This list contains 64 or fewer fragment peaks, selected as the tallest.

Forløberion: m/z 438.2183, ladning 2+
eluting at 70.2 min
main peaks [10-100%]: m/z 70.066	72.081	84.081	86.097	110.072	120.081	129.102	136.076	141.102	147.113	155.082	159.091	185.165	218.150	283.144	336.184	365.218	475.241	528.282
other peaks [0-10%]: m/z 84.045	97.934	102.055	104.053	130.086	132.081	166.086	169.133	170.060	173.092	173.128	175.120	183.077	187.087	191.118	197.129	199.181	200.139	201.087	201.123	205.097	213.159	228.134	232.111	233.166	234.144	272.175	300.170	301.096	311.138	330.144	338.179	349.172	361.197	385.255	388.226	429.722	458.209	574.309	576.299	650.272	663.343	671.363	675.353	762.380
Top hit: EAFYFAK
Assignment confidence: 99%
Runners-up: nothing close
Chemical formula: C44H58N8O11; Calculated mass: 874.4225 Da; Explained intensity: 46%; Protein's organism: Nematostella vectensis; Precursor neutral mass: 874.422 Da; Stretches of unproven order: E1-A2
Assignments: {"120.081": "immonium F", "136.076": "immonium Y", "365.218": "y(3)", "147.113": "y(1)", "129.102": "y(1)-18", "218.150": "y(2)", "528.282": "y(4)", "84.081": "immonium K-17", "102.055": "a(1)", "173.092": "a(2)", "130.086": "y(1)-17", "84.045": "immonium E-18", "183.077": "b(2)-18", "338.179": "y(5)^2", "200.139": "y(2)-18", "675.353": "y(5)", "201.087": "b(2)", "201.123": "y(2)-17", "330.144": "b(3)-18", "458.209": "internal-FYF"}

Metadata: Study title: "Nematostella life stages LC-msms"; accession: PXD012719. Source organism: Nematostella vectensis. Enzymatic digestion was performed using trypsin. MS/MS on Q Exactive, fragmentation by HCD.